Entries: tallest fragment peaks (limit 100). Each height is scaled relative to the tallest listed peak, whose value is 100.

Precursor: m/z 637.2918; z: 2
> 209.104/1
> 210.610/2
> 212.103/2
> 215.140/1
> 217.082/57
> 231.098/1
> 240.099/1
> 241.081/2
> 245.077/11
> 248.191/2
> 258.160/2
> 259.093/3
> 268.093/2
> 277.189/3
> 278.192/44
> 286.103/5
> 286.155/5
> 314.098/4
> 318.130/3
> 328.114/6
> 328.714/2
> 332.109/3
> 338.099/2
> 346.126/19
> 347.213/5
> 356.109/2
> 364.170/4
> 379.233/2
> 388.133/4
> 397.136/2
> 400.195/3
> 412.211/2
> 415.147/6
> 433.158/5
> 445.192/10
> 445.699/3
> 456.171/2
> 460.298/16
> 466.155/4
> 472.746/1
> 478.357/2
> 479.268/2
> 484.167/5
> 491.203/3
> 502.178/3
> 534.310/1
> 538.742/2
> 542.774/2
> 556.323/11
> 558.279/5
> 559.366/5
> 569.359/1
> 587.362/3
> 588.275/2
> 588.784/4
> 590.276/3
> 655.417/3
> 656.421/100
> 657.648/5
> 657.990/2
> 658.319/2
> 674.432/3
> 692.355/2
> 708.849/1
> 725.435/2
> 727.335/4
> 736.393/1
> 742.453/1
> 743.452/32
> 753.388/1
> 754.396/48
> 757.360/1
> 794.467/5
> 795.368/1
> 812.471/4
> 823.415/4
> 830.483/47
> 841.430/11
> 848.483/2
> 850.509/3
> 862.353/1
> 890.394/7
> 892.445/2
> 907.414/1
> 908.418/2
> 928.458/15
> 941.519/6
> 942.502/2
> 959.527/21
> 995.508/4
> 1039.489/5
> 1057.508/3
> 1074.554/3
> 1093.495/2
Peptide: TDESSPVLS[+79.9663]PR[+6.0201] - 99%
Mods: phosphorylation on S9 and a heavy SILAC label on R11; Formula: C43[13C]6H83N14O23P; Precursor mass error: -0.3 ppm; Explained intensity: 74%; Bond coverage: 7 of 10; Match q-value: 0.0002; Observed mass: 1272.569 Da; Order taken from the database: T1-D2, P6-V7, P10-R11
Ions assigned:
| m/z | ion |
|---|---|
| 217.082 | b_2+ |
| 245.077 | int. DE |
| 278.192 | y_2+ |
| 314.098 | int. DES-H2O |
| 318.130 | a_3+ |
| 328.114 | b_3-H2O+ |
| 328.714 | y_6-H3PO4++ |
| 332.109 | int. DES |
| 346.126 | b_3+ |
| 347.213 | y_3-H3PO4+ |
| 412.211 | y_7-H2O++ |
| 415.147 | b_4-H2O+ |
| 433.158 | b_4+ |
| 445.192 | y_3+ |
| 460.298 | y_4-H3PO4+ |
| 502.178 | b_5-H2O+ |
| 558.279 | y_4+ |
| 559.366 | y_5-H3PO4+ |
| 656.421 | y_6-H3PO4+ |
| 736.393 | y_6-H2O+ |
| 743.452 | y_7-H3PO4+ |
| 754.396 | y_6+ |
| 823.415 | y_7-H2O+ |
| 830.483 | y_8-H3PO4+ |
| 841.430 | y_7+ |
| 928.458 | y_8+ |
| 959.527 | y_9-H3PO4+ |
| 1039.489 | y_9-H2O+ |
| 1057.508 | y_9+ |
| 1074.554 | y_10-H3PO4+ |

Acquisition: Sampled organism(s): Homo sapiens. Enzyme used for proteolysis: trypsin. Acquisition instrument: Q Exactive HF-X. Fragments with a clear isotope pattern were recalculated as singly charged ions.